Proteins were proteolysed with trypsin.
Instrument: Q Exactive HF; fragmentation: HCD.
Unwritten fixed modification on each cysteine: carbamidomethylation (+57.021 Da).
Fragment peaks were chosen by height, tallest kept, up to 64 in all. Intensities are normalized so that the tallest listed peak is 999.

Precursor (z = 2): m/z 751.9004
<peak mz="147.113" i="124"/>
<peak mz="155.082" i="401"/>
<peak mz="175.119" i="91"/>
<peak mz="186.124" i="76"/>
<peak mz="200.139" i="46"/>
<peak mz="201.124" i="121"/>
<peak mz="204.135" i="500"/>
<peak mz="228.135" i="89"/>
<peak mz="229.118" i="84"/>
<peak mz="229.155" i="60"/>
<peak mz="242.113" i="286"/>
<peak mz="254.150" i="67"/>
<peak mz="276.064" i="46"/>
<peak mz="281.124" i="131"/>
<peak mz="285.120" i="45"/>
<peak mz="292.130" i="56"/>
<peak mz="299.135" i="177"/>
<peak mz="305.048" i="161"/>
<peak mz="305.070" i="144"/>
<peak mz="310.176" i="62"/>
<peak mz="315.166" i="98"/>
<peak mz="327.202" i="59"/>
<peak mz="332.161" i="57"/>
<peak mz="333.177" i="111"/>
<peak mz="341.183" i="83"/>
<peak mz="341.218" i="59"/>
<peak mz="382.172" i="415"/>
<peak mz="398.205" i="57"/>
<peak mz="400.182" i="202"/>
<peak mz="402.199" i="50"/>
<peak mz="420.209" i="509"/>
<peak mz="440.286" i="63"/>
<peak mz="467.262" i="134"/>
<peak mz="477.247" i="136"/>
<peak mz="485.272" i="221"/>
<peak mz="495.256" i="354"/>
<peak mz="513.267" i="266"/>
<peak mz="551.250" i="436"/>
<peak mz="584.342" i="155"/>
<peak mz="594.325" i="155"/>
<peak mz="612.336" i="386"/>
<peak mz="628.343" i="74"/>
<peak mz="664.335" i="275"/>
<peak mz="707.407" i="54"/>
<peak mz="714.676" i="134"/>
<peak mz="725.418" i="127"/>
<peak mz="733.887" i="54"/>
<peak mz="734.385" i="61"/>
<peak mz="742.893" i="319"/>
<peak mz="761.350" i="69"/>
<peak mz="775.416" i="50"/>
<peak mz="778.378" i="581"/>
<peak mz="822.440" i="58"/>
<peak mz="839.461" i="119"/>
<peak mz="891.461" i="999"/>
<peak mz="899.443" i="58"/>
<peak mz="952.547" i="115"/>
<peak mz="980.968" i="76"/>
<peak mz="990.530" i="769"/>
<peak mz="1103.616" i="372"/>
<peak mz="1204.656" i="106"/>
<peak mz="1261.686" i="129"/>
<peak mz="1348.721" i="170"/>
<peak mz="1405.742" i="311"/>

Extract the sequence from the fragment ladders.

The precursor m/z of 751.9004 at charge 2+ translates to a neutral mass of 1501.786 Da.

y ladder, starting at 19.018 for water plus a proton, read from the C-terminus:
y1 147.113: +128.095 = K
y2 204.135: +57.022 = G
y3 333.177: +129.042 = E
y4 420.209: +87.032 = S
y5 551.250: +131.041 = M
y6 664.335: +113.085 = L/I
y7 778.378: +114.043 = N
y8 891.461: +113.083 = L/I
y9 990.530: +99.069 = V
y10 1103.616: +113.086 = L/I
y11 1204.656: +101.040 = T
y12 1261.686: +57.030 = G
y13 1348.721: +87.035 = S
y14 1405.742: +57.021 = G
From the last y ion to the whole peptide (MH+): 97.05 = P

The b ions, taken from the N-terminus, build up from a proton (1.007):
b2 155.082: +154.075 = a gap (could be G + P, in either order)
b3 242.113: +87.031 = S
b4 299.135: +57.022 = G
b5 400.182: +101.047 = T
b6 513.267: +113.085 = L/I
b7 612.336: +99.069 = V
b8 725.418: +113.082 = L/I
b9 839.461: +114.043 = N
b10 952.547: +113.086 = L/I

The peptide matched here is PGSGTLVINIMSEGK; its mass is calculated as 1501.781 Da. These steps cannot tell L from I.

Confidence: 99%
Fragment ions: y1 at 147.11, b2 at 155.08, y2-H2O at 186.12, int IN-CO at 200.14, y2 at 204.14, int IN at 228.14, b3 at 242.11, b4-H2O at 281.12, b4 at 299.14, y3-H2O at 315.17, int VIN at 327.20, y3 at 333.18, int INI at 341.22, b5-H2O at 382.17, b5 at 400.18, y4-H2O at 402.20, y4 at 420.21, int LVIN at 440.29, a6 at 485.27, b6-H2O at 495.26, b6 at 513.27, y5 at 551.25, a7 at 584.34, b7-H2O at 594.33, b7 at 612.34, y6 at 664.34, b8-H2O at 707.41, b8 at 725.42, precursor-H2O²⁺ at 742.89, y7-NH3 at 761.35, y7 at 778.38, b9-NH3 at 822.44, b9 at 839.46, y8 at 891.46, b10 at 952.55, y9 at 990.53, y10 at 1103.62, y11 at 1204.66, y12 at 1261.69, y13 at 1348.72, y14 at 1405.74